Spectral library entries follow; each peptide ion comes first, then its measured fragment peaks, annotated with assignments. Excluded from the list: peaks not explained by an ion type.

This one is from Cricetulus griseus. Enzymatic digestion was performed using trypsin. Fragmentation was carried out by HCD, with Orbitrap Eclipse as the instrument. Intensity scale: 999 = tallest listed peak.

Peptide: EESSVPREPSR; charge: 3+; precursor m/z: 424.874
175.118	236	y1
231.097	81	a2
241.081	155	b2-H2O
359.203	81	y3
362.198	34	y6-H2O++
362.690	74	y6-NH3++
371.203	810	y6++
420.738	253	y7++
464.254	331	y8++
488.250	57	y4
498.766	62	y9-H2O++
507.768	999	y9++
563.287	66	y10-H2O++
572.289	120	y10++
724.369	101	y6-NH3
Conf.: very strong, 99%

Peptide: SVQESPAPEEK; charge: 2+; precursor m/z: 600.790
129.101	180	y1-H2O
130.086	50	y1-NH3
147.112	111	y1
159.112	999	a2
185.092	34	internal SP
187.107	356	b2
228.134	59	internal VQ
230.113	75	internal QE-CO
240.098	80	internal QE-H2O
258.108	204	internal QE
258.143	72	y2-H2O
276.155	84	y2
315.166	189	b3
327.130	73	internal QES-H2O
335.671	163	y6++
345.140	130	internal QES
356.146	98	internal PEE
379.186	41	y7++
444.208	61	b4
498.734	604	y9-H2O++
502.248	778	y4
531.238	60	b5
573.287	133	y5
591.779	104	prec-H2O++
670.338	745	y6
739.350	39	y7-H2O
757.372	528	y7
868.397	126	y8-H2O
886.411	431	y8
996.465	47	y9-H2O
997.440	294	y9-NH3
1014.467	260	y9
Conf.: very strong, 99%

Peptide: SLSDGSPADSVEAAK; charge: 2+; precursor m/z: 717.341
173.128	757	a2
175.070	18	internal SD-CO
201.123	304	b2
203.066	59	internal SD
218.148	38	y2
242.076	18	internal SDG-H2O
260.087	70	internal SDG
270.142	21	b3-H2O
284.123	28	internal PAD
288.154	73	b3
289.184	34	y3
347.120	74	internal SDGS
371.155	20	internal SPAD
385.166	42	b4-H2O
403.175	19	b4
418.229	67	y4
442.191	49	b5-H2O
444.226	223	y9++
460.200	32	b5
478.737	21	y10-H2O++
487.740	25	y10++
507.242	28	y11-H2O++
517.294	23	y5
519.235	31	a6
529.219	63	b6-H2O
547.228	33	b6
599.267	70	internal PADSVE
604.332	91	y6
608.272	42	y13-H2O++
708.327	80	prec-H2O++
708.817	31	prec-NH3++
719.356	100	y7
790.387	75	y8
869.430	19	y9-H2O
887.444	999	y9
974.467	107	y10
1013.481	20	y11-H2O
1031.498	261	y11
1146.522	157	y12
1215.536	62	y13-H2O
1233.556	366	y13
Conf.: very strong, 99%